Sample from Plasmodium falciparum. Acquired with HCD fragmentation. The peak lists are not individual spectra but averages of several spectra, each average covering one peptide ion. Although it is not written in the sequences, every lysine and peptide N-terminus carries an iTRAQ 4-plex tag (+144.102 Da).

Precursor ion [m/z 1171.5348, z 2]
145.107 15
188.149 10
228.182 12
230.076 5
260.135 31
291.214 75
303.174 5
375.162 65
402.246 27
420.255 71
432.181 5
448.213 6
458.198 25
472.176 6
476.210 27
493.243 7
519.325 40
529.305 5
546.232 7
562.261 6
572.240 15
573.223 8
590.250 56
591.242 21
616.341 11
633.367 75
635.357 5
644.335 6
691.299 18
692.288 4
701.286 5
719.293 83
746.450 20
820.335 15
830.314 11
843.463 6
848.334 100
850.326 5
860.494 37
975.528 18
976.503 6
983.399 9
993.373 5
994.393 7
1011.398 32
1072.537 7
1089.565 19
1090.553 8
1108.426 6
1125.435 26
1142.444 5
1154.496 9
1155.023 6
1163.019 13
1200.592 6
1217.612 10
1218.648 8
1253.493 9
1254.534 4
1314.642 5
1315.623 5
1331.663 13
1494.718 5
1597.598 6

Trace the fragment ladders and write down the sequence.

Precursor m/z = 1171.5348, charge = 2+, neutral mass = 2341.055 Da.

The y ions, taken from the C-terminus, build up from water plus a proton (19.018):
y1 291.214: +272.196 = K(+144.10)
y2 420.255: +129.041 = E
y3 519.325: +99.070 = V
y4 633.367: +114.042 = N
y5 746.450: +113.083 = L/I
y6 860.494: +114.044 = N
y7 975.528: +115.034 = D
y8 1089.565: +114.037 = N
y9 1217.612: +128.047 = Q
y10 1331.663: +114.051 = N
y11 1494.718: +163.055 = Y
Last y -> MH+ (whole peptide): 847.34 = a gap, left open

b series, N-terminal end first, starting from the mass of a proton (1.007):
b1 260.135: +259.128 = D with the terminal +144.10
b2 375.162: +115.027 = D
b3 476.210: +101.048 = T
b4 590.250: +114.040 = N
b5 719.293: +129.043 = E
b6 848.334: +129.041 = E
b7 1011.398: +163.064 = Y
b8 1125.435: +114.037 = N
b9 1253.493: +128.058 = Q

The match is DDTNEEYNQNDNINVEK (calculated mass 2341.055 Da). The masses do not tell L from I, so that choice is not read from the ladders.

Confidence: near certain, 99%
Matched peaks:
| m/z | ion |
|---|---|
| 291.214 | y_1 |
| 420.255 | y_2 |
| 519.325 | y_3 |
| 633.367 | y_4 |
| 746.450 | y_5 |
| 860.494 | y_6 |
| 975.528 | y_7 |
| 1089.565 | y_8 |
| 1217.612 | y_9 |
| 1331.663 | y_10 |
| 1494.718 | y_11 |
| 260.135 | b_1 |
| 375.162 | b_2 |
| 476.210 | b_3 |
| 590.250 | b_4 |
| 719.293 | b_5 |
| 848.334 | b_6 |
| 1011.398 | b_7 |
| 1125.435 | b_8 |
| 1253.493 | b_9 |
| 402.246 | y_2-H2O |
| 616.341 | y_4-NH3 |
| 843.463 | y_6-NH3 |
| 1072.537 | y_8-NH3 |
| 1200.592 | y_9-NH3 |
| 1314.642 | y_10-NH3 |
| 458.198 | b_3-H2O |
| 572.240 | b_4-H2O |
| 573.223 | b_4-NH3 |
| 701.286 | b_5-H2O |
| 1108.426 | b_8-NH3 |
| 448.213 | a_3 |
| 562.261 | a_4 |
| 691.299 | a_5 |
| 820.335 | a_6 |
| 983.399 | a_7 |
| 1163.019 | prec-NH3^2+ |
| 230.076 | internal ND |
| 472.176 | internal NQND |
| 145.107 | tag ion |
| 1090.553 | y_8 isotope |